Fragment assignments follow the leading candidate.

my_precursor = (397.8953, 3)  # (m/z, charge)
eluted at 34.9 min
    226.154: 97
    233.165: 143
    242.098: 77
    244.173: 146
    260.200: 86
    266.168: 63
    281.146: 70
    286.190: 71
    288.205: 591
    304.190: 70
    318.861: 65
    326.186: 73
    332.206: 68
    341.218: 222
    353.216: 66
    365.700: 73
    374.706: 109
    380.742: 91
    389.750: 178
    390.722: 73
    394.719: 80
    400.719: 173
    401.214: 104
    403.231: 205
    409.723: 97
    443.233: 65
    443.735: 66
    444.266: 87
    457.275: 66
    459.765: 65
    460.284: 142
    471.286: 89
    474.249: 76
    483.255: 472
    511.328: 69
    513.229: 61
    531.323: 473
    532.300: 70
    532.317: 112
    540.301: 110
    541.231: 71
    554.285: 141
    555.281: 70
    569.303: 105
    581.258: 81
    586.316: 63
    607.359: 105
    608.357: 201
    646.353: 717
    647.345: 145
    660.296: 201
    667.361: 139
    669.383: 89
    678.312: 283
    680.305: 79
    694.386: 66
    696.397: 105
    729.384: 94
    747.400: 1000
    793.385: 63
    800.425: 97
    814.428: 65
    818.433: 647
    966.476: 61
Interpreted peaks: 747.400 = y6, 646.353 = y5, 818.433 = y7, 288.205 = y2, 531.323 = y4, 483.255 = y8(2+), 403.231 = y3, 400.719 = y7-18(2+), 401.214 = y7-17(2+), 800.425 = y7-18, 409.723 = y7(2+), 729.384 = y6-18, 474.249 = y8-18(2+), 443.735 = b8-18(2+), 266.168 = y4(2+)
Possible peptides:
  IIFATDKDLR | 99%
PTMs: none
Molecular formula: C54H90N14O16
Calculated monoisotopic mass: 1190.6659 Da
Cleavages seen: 7 of 9
Observed mass: 1190.664 Da

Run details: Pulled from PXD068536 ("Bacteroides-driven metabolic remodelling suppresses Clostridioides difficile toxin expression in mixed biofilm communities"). The sample under study is from Phocaeicola dorei CL02T00C15. Experimental condition: strain: CL02T00C15; medium: SAB+ broth. The proteins underwent trypsin digestion. The instrument used was timsTOF Pro.